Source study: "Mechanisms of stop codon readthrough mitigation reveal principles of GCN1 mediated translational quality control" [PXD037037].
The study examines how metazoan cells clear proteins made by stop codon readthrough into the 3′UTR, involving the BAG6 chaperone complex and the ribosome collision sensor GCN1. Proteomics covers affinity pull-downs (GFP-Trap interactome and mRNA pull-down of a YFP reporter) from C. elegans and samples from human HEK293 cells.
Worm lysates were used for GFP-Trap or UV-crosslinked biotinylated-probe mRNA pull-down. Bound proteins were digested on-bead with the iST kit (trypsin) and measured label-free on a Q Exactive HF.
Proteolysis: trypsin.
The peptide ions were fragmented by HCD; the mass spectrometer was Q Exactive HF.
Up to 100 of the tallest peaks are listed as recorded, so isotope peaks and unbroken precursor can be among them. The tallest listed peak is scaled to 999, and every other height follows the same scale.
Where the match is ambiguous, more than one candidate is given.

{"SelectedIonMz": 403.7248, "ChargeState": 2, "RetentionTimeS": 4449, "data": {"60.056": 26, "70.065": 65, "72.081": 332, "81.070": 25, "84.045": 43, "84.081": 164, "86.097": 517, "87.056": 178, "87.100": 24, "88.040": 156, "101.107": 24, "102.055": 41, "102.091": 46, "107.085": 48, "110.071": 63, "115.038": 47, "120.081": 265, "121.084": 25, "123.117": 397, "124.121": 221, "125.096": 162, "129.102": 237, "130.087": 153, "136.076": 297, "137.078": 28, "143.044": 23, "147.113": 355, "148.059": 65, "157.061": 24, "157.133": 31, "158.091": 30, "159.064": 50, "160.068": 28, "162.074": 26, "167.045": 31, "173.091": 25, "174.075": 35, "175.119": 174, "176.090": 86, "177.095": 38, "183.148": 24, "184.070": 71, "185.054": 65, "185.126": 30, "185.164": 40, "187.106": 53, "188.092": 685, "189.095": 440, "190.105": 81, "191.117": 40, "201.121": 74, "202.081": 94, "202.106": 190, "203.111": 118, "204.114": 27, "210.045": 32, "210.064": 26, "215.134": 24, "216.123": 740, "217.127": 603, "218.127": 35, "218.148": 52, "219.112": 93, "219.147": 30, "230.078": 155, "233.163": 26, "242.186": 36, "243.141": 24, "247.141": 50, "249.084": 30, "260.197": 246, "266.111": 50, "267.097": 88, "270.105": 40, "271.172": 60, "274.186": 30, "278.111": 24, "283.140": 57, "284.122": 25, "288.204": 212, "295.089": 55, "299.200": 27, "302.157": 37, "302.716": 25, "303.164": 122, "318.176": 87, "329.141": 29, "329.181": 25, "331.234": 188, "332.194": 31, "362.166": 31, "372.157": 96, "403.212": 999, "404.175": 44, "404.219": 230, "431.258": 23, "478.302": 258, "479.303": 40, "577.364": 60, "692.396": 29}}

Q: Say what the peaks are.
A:
72.081	V immonium
84.081	K-NH3 immonium
86.097	L/I immonium
87.056	a1
87.100	L/I immonium M+1
88.040	D immonium
101.107	K immonium
120.081	F immonium
121.084	F immonium M+1
129.102	y1-H2O
130.087	y1-NH3
147.113	y1
202.081	a2
230.078	b2
242.186	y2-H2O
260.197	y2
331.234	y3
478.302	y4
479.303	y4 M+1
577.364	y5
692.396	y6

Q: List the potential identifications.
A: NDVFALK - firm

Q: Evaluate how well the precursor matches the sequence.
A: By calculation the m/z is 403.7240, which means an error of +2.0 ppm.

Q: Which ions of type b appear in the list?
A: b2.

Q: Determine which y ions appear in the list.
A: y1, y2, y3, y4, y5 and y6.